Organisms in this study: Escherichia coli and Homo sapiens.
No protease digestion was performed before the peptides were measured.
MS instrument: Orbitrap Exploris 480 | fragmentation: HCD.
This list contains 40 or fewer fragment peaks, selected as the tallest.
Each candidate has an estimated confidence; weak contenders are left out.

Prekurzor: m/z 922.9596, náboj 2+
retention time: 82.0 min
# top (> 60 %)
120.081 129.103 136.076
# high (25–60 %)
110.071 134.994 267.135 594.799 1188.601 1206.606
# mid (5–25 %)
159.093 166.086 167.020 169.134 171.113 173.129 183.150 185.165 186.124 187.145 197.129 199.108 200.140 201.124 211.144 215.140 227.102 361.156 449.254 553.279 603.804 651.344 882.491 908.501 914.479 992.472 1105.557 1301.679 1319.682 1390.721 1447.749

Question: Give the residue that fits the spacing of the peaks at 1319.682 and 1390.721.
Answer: The two peaks differ by 71.039; this matches alanine (A), residue mass 71.037.

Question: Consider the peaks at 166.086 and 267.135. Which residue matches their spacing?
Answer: The peaks are 101.049 apart, matching threonine (T) with residue mass 101.048.

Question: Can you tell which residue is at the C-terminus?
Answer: Phenylalanine (F)

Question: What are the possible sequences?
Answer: PTLHPTSEELTIAGMTF [99%]

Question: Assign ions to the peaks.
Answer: {"immonium H": 110.071, "immonium F": 120.081, "y1": 166.086, "a2": 171.113, "int TL-CO": 187.145, "int TL-H2O": 197.129, "b2": 199.108, "int TL": 215.140, "y2": 267.135, "int AGMT": 361.156, "b4": 449.254, "b10++": 553.279, "b11-H2O++": 594.799, "b11++": 603.804, "b12-H2O++": 651.344, "b9": 992.472, "b10": 1105.557, "b11-H2O": 1188.601, "b11": 1206.606, "b12-H2O": 1301.679, "b12": 1319.682, "b13": 1390.721, "b14": 1447.749}